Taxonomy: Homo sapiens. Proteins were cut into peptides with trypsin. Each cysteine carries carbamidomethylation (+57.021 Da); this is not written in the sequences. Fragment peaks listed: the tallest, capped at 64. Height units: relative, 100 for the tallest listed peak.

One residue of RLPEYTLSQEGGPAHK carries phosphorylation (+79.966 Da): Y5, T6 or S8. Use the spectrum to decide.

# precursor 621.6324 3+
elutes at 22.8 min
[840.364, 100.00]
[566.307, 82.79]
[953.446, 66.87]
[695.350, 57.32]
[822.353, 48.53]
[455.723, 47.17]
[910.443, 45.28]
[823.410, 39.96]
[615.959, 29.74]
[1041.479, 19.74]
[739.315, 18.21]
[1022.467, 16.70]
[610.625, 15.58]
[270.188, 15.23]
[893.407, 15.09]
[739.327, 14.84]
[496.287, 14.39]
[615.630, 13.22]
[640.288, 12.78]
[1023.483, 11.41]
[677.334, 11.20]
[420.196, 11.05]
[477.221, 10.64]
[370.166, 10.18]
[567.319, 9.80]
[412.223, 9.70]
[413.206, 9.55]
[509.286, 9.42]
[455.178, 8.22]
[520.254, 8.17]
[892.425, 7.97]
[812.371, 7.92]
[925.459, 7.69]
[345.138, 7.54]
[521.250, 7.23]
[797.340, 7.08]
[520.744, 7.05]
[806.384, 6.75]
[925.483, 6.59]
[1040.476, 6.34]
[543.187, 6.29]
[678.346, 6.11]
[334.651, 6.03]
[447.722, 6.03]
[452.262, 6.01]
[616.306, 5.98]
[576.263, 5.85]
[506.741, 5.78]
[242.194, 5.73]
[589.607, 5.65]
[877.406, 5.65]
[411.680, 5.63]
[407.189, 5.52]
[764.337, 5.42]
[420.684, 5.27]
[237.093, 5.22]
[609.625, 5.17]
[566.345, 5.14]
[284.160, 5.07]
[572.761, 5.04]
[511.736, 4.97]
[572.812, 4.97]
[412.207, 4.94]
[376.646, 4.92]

b5++ at 370.166 and b5+ at 739.315: consistent with Y5, not with T6. The ion evidence from y9++ at 455.723, b6+ at 840.364 and b7+ at 953.446 matches a modified Y5 and not a modification on S8. Y5 carries the modification: RLPEY[Phospho]TLSQEGGPAHK.

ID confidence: 0.99
Assignments: 452.262 = y4+; 509.286 = y5+; 566.307 = y6+; 695.350 = y7+; 823.410 = y8+; 412.207 = y8++; 910.443 = y9+; 455.723 = y9++; 797.340 = y14++; 270.188 = b2+; 496.287 = b4+; 739.315 = b5+; 370.166 = b5++; 840.364 = b6+; 420.684 = b6++; 953.446 = b7+; 477.221 = b7++; 1040.476 = b8+; 520.744 = b8++; 677.334 = y7-H2O+; 806.384 = y8-NH3+; 892.425 = y9-H2O+; 893.407 = y9-NH3+; 822.353 = b6-H2O+; 411.680 = b6-H2O++; 1022.467 = b8-H2O+; 511.736 = b8-H2O++; 576.263 = b9-NH3++; 640.288 = b10-H2O++; 242.194 = a2+; 812.371 = a6+; 925.459 = a7+; 615.630 = precursor-H2O+++; 615.959 = precursor-NH3+++; 345.138 = internal-SQE; 521.250 = b8++ isotope